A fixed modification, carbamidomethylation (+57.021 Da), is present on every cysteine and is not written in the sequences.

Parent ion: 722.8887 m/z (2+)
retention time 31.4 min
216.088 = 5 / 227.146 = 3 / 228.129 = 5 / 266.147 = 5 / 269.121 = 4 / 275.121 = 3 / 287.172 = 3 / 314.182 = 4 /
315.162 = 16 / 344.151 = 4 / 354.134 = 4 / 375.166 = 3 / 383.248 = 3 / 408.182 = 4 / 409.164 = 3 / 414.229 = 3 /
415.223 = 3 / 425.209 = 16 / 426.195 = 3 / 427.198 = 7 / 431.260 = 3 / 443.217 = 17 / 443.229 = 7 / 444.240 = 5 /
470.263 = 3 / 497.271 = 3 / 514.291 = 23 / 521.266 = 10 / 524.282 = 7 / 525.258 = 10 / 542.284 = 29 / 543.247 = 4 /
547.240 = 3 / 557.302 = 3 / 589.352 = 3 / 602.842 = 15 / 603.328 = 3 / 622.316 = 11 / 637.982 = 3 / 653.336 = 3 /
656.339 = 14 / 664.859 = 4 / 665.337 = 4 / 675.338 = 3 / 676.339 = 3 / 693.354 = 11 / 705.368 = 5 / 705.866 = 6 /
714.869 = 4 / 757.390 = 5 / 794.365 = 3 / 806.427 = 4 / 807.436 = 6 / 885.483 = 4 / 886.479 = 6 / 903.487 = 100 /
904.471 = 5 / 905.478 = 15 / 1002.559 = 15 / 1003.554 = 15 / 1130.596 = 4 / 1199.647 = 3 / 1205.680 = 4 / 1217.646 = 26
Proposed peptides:
* VQSQVPLATCLTK: almost certain
Mods: only the fixed ones | Elemental formula: C62H109N17O20S | Precursor mass error: -8.8 ppm | Matched intensity: 68% | Backbone bonds with an ion: 7 of 12 | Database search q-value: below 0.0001 | Measured neutral mass: 1443.763 Da | Order not fixed by the main ion series: V1-Q2, P6-L7, C10-K13
Identified fragments: 228.129 b2, 287.172 a3, 315.162 b3, 344.151 QSQ internal, 375.166 TCL internal, 415.223 a4, 425.209 b4-H2O, 426.195 b4-NH3, 443.217 b4, 514.291 a5, 521.266 y4, 524.282 b5-H2O, 525.258 b5-NH3, 542.284 b5, 557.302 y10-NH3^2+, 622.316 y5, 656.339 PLATCL internal, 675.338 y6-H2O, 693.354 y6, 806.427 b8-NH3, 885.483 y8-H2O, 903.487 y8, 1002.559 y9, 1003.554 y9 iso1, 1130.596 y10, 1199.647 y11-H2O, 1217.646 y11

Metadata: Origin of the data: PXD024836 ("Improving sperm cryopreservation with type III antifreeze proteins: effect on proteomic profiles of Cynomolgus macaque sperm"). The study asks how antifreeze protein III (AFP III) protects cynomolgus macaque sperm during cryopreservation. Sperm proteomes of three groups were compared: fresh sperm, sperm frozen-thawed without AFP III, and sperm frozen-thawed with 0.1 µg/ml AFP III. The sample: organism: Macaca fascicularis; material: sperm. Digestion enzyme: trypsin. Recorded on timsTOF Pro.